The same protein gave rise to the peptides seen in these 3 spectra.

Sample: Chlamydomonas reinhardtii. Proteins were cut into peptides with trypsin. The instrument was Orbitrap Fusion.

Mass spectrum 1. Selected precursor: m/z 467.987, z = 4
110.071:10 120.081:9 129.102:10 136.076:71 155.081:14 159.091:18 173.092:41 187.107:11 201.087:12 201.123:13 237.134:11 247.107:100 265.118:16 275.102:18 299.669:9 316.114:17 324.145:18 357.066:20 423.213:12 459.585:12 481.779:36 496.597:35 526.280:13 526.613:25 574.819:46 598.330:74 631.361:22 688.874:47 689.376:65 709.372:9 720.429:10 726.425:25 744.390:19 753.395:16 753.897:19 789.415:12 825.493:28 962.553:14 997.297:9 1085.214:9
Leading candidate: EYAEDIWHVKPARPSA (confident, 99%)
Matched peaks:
- 598.330: y6
- 299.669: y6 2+
- 726.425: y7 +K
- 825.493: y8 +V
- 962.553: y9 +H
- 481.779: y9 2+
- 574.819: y10 2+ +W
- 631.361: y11 2+ +I
- 688.874: y12 2+ +D
- 459.585: y12 3+
- 753.395: y13 2+ +E
- 526.280: y14 3+ +A
- 744.390: y13-H2O 2+
- 275.102: b2-H2O
- 265.118: a2
- 173.092: AE-CO internal
- 201.087: AE internal
- 237.134: HV internal
- 316.114: AED internal
- 324.145: WH internal
- 423.213: WHV internal
- 110.071: immonium H
- 136.076: immonium Y
- 159.091: immonium W
- 689.376: y12 2+ isotope
- 753.897: y13 2+ isotope

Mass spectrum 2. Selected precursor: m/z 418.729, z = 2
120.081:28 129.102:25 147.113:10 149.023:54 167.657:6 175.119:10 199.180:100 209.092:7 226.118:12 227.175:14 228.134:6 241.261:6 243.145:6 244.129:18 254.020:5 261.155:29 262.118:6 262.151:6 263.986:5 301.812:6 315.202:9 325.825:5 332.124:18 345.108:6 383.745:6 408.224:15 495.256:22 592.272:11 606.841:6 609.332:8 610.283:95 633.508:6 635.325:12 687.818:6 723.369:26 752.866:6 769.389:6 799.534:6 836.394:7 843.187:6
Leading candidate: LIDSFNK (confident, 99%)
Matched peaks:
- 147.113: y1 +K
- 261.155: y2 +N
- 408.224: y3 +F
- 495.256: y4 +S
- 610.283: y5 +D
- 723.369: y6 +I
- 227.175: b2 +LI
- 129.102: y1-H2O
- 243.145: y2-H2O
- 244.129: y2-NH3
- 592.272: y5-H2O
- 199.180: a2
- 262.118: FN internal
- 120.081: immonium F

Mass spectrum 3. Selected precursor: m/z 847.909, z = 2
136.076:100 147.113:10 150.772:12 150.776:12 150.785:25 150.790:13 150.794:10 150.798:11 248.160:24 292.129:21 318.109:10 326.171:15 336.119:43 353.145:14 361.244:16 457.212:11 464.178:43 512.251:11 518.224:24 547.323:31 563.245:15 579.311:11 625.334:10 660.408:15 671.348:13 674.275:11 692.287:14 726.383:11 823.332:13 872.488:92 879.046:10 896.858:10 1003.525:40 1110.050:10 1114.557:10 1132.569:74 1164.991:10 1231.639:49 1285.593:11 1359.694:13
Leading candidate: DGYQVEMPDIWLTK (confident, 99%)
Matched peaks:
- 147.113: y1 +K
- 248.160: y2 +T
- 361.244: y3 +L
- 547.323: y4 +W
- 660.408: y5 +I
- 872.488: y7 +PD
- 1003.525: y8 +M
- 1132.569: y9 +E
- 1231.639: y10 +V
- 1359.694: y11 +Q
- 336.119: b3 +DGY
- 464.178: b4 +Q
- 563.245: b5 +V
- 692.287: b6 +E
- 823.332: b7 +M
- 1114.557: y9-H2O
- 671.348: y11-H2O 2+
- 318.109: b3-H2O
- 674.275: b6-H2O
- 292.129: YQ internal
- 326.171: PDI internal
- 457.212: VEMP internal
- 512.251: PDIW internal
- 625.334: PDIWL internal
- 726.383: PDIWLT internal
- 136.076: immonium Y

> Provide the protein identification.
Alpha-1,4 glucan phosphorylase (PHOA, Q2VA40).

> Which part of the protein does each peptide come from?
LIDSFNK (92-98), DGYQVEMPDIWLTK (201-214), EYAEDIWHVKPARPSA (857-872).

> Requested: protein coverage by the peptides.
37 of 872 residues covered (4%).